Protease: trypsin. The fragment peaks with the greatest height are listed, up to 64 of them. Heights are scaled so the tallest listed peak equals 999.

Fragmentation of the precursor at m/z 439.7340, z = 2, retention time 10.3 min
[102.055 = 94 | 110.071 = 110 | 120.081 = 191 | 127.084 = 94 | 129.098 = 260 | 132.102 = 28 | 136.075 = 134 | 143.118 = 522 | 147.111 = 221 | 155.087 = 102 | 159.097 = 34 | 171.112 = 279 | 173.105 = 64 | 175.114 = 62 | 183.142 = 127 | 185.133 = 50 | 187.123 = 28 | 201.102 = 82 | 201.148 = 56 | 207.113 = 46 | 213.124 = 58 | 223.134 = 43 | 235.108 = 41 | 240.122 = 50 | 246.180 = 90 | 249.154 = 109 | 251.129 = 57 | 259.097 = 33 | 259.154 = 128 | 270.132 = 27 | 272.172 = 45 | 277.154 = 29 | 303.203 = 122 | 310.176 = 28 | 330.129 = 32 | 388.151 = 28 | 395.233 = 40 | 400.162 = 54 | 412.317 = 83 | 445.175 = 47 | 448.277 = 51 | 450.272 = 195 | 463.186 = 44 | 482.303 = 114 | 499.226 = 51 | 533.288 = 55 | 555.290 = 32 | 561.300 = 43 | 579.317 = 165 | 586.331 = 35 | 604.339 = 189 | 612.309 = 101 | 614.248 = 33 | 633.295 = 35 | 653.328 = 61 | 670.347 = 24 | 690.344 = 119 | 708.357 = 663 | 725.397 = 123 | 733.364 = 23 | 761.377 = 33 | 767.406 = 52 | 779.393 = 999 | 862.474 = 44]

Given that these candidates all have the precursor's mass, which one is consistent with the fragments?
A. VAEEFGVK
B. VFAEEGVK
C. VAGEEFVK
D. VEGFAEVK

A, VAEEFGVK.

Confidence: firm
Fragment ions: 102.055 -> immonium E | 120.081 -> immonium F | 143.118 -> a2 | 147.111 -> y1 | 171.112 -> b2 | 246.180 -> y2 | 303.203 -> y3 | 330.129 -> int. AEE | 450.272 -> y4 | 463.186 -> int. EEFG | 561.300 -> y5-H2O | 579.317 -> y5 | 633.295 -> b6 | 690.344 -> y6-H2O | 708.357 -> y6 | 761.377 -> y7-H2O | 779.393 -> y7